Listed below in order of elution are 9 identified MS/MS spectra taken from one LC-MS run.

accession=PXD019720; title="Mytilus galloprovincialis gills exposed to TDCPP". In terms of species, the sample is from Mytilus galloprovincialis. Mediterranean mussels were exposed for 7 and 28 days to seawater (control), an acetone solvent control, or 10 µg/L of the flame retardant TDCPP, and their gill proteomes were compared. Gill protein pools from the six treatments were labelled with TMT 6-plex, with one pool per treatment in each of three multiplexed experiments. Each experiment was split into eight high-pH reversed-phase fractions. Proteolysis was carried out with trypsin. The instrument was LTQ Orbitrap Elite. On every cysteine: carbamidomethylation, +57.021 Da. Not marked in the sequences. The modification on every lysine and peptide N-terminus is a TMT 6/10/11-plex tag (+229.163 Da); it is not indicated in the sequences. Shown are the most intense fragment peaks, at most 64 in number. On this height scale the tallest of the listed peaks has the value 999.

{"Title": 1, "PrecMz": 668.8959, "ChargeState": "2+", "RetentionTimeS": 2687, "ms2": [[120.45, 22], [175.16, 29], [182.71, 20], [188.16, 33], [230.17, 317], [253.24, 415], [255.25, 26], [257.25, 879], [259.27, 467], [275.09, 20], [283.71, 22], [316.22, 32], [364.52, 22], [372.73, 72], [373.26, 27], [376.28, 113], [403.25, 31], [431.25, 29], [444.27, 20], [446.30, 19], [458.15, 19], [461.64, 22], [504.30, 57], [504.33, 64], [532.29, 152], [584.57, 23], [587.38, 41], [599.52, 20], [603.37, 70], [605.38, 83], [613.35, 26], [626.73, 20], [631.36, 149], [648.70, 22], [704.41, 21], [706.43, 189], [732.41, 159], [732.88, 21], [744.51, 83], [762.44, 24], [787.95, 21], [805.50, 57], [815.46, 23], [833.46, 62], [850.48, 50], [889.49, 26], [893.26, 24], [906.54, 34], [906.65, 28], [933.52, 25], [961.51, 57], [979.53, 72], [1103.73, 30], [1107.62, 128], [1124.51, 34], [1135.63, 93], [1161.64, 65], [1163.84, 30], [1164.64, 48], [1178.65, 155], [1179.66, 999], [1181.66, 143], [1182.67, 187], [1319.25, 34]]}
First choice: GGSTVTTQK 0.99
Formula: C51[13C]8H103N13[15N]2O19; Monoisotopic mass: 1335.7764 Da; Error: +0.7 ppm; Measured neutral mass: 1335.777 Da; Order not fixed by the main ion series: G1-S3
Explained peaks: 230.17 = tag ion; 316.22 = a2; 376.28 = y1; 403.25 = y5++; 431.25 = b3; 504.30 = a4; 504.33 = y2; 532.29 = b4; 603.37 = a5; 605.38 = y3; 613.35 = b5-H2O; 631.36 = b5; 704.41 = a6; 706.43 = y4; 732.41 = b6; 805.50 = y5; 833.46 = b7; 906.54 = y6; 933.52 = a8; 961.51 = b8

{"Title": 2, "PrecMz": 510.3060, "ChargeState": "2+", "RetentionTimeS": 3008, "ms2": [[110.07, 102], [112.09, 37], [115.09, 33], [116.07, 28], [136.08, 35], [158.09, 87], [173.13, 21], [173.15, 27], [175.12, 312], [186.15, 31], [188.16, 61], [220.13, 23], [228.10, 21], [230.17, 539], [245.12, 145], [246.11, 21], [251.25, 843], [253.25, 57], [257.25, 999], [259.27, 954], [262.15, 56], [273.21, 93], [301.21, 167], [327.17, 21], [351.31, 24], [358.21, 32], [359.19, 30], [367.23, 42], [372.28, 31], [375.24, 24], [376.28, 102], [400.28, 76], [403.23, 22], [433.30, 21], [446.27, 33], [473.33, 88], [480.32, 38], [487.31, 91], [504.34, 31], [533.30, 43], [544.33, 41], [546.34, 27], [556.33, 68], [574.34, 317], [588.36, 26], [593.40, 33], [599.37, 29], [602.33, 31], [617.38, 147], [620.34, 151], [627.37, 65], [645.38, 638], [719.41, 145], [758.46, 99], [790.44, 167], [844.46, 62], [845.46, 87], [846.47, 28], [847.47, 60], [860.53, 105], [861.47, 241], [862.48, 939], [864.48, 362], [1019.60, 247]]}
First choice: AVSSAISR 0.99
Formula: C40[13C]4H79N12[15N]O14; Monoisotopic mass: 1018.5974 Da; Error: +0.0 ppm; Measured neutral mass: 1018.597 Da; Order not fixed by the main ion series: none
Explained peaks: 112.09 = R-NH3 immonium; 158.09 = y1-NH3; 175.12 = y1; 228.10 = internal-SSA-H2O; 230.17 = tag ion; 245.12 = y2-NH3; 246.11 = internal-SSA; 262.15 = y2; 273.21 = a1; 301.21 = b1; 358.21 = y3-NH3; 359.19 = internal-SSAI; 372.28 = a2; 375.24 = y3; 400.28 = b2; 446.27 = y4; 487.31 = b3; 533.30 = y5; 546.34 = a4; 556.33 = b4-H2O; 574.34 = b4; 602.33 = y6-H2O; 617.38 = a5; 620.34 = y6; 627.37 = b5-H2O; 645.38 = b5; 719.41 = y7; 758.46 = b6; 1019.60 = prec

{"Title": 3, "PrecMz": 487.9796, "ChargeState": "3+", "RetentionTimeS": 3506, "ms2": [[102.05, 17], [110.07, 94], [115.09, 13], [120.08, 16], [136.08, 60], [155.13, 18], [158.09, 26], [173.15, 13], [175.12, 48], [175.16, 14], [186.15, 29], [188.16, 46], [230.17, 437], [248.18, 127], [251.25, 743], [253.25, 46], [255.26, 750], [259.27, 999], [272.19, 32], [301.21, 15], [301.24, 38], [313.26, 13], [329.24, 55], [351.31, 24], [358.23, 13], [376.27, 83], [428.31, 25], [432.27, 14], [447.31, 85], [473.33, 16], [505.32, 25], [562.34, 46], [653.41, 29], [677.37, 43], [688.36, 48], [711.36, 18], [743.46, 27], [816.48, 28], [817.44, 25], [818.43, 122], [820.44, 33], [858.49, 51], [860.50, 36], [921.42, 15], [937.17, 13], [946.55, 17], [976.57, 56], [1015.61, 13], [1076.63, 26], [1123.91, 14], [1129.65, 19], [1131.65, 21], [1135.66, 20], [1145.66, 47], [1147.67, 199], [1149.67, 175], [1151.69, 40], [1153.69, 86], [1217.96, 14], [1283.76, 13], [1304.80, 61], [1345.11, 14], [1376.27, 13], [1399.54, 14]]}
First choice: VVKDDAK 0.90
Formula: C57[13C]12H119N12[15N]3O18; Monoisotopic mass: 1460.9171 Da; Error: -0.1 ppm; Measured neutral mass: 1460.917 Da; Order not fixed by the main ion series: none
Explained peaks: 230.17 = tag ion; 301.24 = a1; 329.24 = b1; 376.27 = y1; 428.31 = b2; 447.31 = y2; 562.34 = y3; 677.37 = y4; 1015.61 = b5

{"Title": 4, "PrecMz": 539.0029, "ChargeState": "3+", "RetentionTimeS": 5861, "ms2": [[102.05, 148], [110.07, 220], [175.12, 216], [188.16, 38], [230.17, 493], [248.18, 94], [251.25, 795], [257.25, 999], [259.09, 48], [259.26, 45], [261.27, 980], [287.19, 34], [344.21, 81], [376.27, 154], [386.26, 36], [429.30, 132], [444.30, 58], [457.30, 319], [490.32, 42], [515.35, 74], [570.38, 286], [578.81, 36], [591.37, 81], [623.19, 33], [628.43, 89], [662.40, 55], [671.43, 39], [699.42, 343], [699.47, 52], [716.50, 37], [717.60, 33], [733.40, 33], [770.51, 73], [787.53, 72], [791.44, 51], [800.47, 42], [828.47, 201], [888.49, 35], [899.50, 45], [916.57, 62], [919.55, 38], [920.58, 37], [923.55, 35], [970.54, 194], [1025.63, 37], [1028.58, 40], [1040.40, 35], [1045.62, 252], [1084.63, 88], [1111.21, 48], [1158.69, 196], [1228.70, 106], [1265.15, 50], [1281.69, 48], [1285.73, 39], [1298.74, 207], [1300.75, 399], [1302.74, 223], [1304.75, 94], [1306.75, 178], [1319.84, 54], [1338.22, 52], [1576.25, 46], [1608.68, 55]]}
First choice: GGIIEEAAIKR 0.99
Formula: C66[13C]8H129N17[15N]2O20; Monoisotopic mass: 1613.9870 Da; Error: -0.1 ppm; Measured neutral mass: 1613.987 Da; Order not fixed by the main ion series: I9-K10
Explained peaks: 102.05 = E immonium; 175.12 = y1; 230.17 = tag ion; 287.19 = b1; 344.21 = b2; 429.30 = a3; 457.30 = b3; 515.35 = y2-NH3; 570.38 = b4; 628.43 = y3-NH3; 671.43 = a5; 699.42 = b5; 699.47 = y4-NH3; 716.50 = y4; 770.51 = y5-NH3; 787.53 = y5; 800.47 = a6; 828.47 = b6; 899.50 = b7; 916.57 = y6; 970.54 = b8; 1028.58 = y7-NH3; 1045.62 = y7; 1158.69 = y8

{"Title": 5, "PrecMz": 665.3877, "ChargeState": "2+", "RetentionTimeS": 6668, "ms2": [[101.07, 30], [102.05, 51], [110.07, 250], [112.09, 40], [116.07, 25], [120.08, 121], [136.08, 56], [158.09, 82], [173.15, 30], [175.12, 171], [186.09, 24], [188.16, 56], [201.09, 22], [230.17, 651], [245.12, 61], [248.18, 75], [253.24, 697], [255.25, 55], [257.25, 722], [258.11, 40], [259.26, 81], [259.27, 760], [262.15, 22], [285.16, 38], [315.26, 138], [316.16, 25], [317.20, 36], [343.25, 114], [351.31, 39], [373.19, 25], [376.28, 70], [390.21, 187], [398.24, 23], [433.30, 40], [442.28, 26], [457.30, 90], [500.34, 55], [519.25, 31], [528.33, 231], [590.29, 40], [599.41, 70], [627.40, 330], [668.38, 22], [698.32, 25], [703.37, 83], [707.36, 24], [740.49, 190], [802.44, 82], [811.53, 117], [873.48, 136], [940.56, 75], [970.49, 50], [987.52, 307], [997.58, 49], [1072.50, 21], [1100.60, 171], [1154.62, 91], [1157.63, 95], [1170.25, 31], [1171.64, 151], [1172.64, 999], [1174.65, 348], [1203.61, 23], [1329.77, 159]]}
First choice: LNAVLAEGASR 0.99
Formula: C54[13C]4H101N16[15N]O18; Monoisotopic mass: 1328.7615 Da; Error: -0.5 ppm; Measured neutral mass: 1328.761 Da; Order not fixed by the main ion series: none
Explained peaks: 102.05 = E immonium; 112.09 = R-NH3 immonium; 158.09 = y1-NH3; 175.12 = y1; 230.17 = tag ion; 245.12 = y2-NH3; 258.11 = internal-AEG; 262.15 = y2; 285.16 = internal-NAV; 315.26 = a1; 316.16 = y3-NH3; 343.25 = b1; 373.19 = y4-NH3; 390.21 = y4; 398.24 = internal-NAVL; 457.30 = b2; 500.34 = a3; 519.25 = y5; 528.33 = b3; 590.29 = y6; 599.41 = a4; 627.40 = b4; 703.37 = y7; 740.49 = b5; 802.44 = y8; 811.53 = b6; 873.48 = y9; 940.56 = b7; 970.49 = y10-NH3; 987.52 = y10; 997.58 = b8; 1329.77 = prec

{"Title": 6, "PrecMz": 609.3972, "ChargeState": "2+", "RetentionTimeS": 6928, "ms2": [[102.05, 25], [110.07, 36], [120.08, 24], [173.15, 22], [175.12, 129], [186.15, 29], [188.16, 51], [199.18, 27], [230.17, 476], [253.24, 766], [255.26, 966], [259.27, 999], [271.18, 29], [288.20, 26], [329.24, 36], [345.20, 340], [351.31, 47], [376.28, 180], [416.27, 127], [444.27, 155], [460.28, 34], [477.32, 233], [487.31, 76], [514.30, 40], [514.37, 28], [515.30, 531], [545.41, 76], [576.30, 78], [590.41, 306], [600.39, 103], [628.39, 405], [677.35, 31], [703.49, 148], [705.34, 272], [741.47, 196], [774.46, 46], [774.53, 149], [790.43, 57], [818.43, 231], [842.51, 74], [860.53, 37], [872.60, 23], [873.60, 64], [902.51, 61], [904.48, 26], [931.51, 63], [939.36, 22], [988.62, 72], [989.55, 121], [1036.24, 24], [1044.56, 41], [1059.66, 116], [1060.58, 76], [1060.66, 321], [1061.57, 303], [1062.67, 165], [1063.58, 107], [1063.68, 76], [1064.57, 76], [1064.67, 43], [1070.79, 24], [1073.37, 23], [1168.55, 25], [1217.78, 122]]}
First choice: DVAILTK 0.99
Formula: C50[13C]8H102N10[15N]2O15; Monoisotopic mass: 1216.7797 Da; Error: +0.1 ppm; Measured neutral mass: 1216.780 Da; Order not fixed by the main ion series: none
Explained peaks: 230.17 = tag ion; 345.20 = b1; 376.28 = y1; 416.27 = a2; 444.27 = b2; 477.32 = y2; 487.31 = a3; 515.30 = b3; 590.41 = y3; 600.39 = prec-H2O++; 628.39 = b4; 703.49 = y4; 741.47 = b5; 774.53 = y5; 842.51 = b6; 873.60 = y6; 1217.78 = prec
Looks chimeric with: SQMELIIR (2+, m/z 609.86): 175.12 = y1; 288.20 = y2; 514.37 = y4; 576.30 = b3; 705.34 = b4; 774.46 = y6; 818.43 = b5; 902.51 = y7; 931.51 = b6

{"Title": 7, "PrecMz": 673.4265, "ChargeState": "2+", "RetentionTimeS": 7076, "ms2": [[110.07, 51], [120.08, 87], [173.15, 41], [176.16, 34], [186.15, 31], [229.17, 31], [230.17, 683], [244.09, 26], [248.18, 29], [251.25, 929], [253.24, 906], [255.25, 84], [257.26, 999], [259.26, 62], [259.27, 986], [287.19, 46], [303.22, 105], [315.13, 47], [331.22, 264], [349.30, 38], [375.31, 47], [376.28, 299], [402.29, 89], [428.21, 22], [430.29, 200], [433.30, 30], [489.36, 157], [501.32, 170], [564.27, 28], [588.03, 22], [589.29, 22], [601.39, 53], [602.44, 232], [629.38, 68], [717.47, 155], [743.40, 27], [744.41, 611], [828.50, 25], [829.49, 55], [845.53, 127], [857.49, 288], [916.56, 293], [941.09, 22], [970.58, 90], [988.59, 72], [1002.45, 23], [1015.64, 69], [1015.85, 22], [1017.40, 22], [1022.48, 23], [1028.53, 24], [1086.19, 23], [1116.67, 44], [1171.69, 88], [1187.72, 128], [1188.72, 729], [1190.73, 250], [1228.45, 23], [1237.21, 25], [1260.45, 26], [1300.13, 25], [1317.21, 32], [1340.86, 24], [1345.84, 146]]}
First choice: TVAQDLLK 0.99
Formula: C55[13C]8H110N12[15N]2O17; Monoisotopic mass: 1344.8382 Da; Error: +0.1 ppm; Measured neutral mass: 1344.838 Da; Order not fixed by the main ion series: none
Explained peaks: 230.17 = tag ion; 303.22 = a1; 315.13 = internal-AQD; 331.22 = b1; 376.28 = y1; 402.29 = a2; 428.21 = internal-AQDL; 430.29 = b2; 489.36 = y2; 501.32 = b3; 601.39 = a4; 602.44 = y3; 629.38 = b4; 717.47 = y4; 744.41 = b5; 828.50 = y5-NH3; 829.49 = a6; 845.53 = y5; 857.49 = b6; 916.56 = y6; 970.58 = b7; 1015.64 = y7; 1345.84 = prec

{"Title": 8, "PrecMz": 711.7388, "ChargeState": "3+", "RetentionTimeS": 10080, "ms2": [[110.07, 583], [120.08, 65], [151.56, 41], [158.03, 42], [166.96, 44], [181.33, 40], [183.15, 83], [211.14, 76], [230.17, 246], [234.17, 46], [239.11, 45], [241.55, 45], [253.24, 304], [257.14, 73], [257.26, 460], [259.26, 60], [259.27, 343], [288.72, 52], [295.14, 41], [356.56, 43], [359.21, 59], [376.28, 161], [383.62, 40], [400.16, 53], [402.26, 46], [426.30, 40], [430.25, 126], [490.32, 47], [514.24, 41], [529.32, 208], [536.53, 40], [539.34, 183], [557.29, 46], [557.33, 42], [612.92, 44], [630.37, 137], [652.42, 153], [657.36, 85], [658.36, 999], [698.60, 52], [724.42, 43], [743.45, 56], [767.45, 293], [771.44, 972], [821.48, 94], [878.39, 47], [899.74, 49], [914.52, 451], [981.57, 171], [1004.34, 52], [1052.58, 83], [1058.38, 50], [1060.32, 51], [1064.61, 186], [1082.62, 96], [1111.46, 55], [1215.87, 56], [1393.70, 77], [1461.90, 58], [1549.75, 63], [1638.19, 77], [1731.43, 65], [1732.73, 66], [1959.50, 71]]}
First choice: EAVELPLTHFDLYK 0.99
Formula: C95[13C]8H159N19[15N]2O27; Monoisotopic mass: 2132.1923 Da; Error: +1.0 ppm; Measured neutral mass: 2132.195 Da; Order not fixed by the main ion series: P6-T8
Explained peaks: 110.07 = H immonium; 120.08 = F immonium; 183.15 = internal-LP-CO; 211.14 = internal-LP; 230.17 = tag ion; 239.11 = internal-TH; 359.21 = b1; 376.28 = y1; 400.16 = internal-HFD; 402.26 = a2; 430.25 = b2; 529.32 = b3; 539.34 = y2; 630.37 = a4; 652.42 = y3; 658.36 = b4; 743.45 = a5; 767.45 = y4; 771.44 = b5; 914.52 = y5; 1064.61 = b8-H2O; 1082.62 = b8

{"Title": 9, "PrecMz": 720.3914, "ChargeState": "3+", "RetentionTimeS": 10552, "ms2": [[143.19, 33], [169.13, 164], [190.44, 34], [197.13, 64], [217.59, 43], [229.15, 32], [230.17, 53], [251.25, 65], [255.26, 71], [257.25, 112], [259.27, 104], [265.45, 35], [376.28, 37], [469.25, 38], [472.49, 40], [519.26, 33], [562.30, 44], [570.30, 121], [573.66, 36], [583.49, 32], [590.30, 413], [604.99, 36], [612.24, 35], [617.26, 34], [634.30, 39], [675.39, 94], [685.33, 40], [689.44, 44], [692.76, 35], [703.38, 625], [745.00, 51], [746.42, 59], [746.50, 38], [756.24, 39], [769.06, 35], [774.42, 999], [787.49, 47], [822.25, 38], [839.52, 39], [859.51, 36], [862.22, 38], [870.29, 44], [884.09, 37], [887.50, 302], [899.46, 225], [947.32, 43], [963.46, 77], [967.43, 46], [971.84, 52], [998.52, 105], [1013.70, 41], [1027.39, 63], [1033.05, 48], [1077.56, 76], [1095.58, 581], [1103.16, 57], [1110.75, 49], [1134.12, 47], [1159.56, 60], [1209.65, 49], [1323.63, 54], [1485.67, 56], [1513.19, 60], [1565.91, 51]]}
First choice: DSSALAILPVTLDTPM[+15.9949]NR 0.90
Formula: C90[13C]4H160N23[15N]O31S; Monoisotopic mass: 2158.1507 Da; Error: +0.8 ppm; Measured neutral mass: 2158.152 Da; Order not fixed by the main ion series: D1-S3, L8-V10, T11-D13, T14-R18
Explained peaks: 169.13 = internal-PV-CO; 197.13 = internal-PV; 230.17 = tag ion; 469.25 = y4-CH4SO; 519.26 = b3; 562.30 = a4; 570.30 = y5-CH4SO; 590.30 = b4; 634.30 = y5; 675.39 = a5; 685.33 = y6-CH4SO; 703.38 = b5; 746.42 = a6; 774.42 = b6; 859.51 = a7; 887.50 = b7; 899.46 = y8-CH4SO; 963.46 = y8; 998.52 = y9-CH4SO; 1095.58 = y10-CH4SO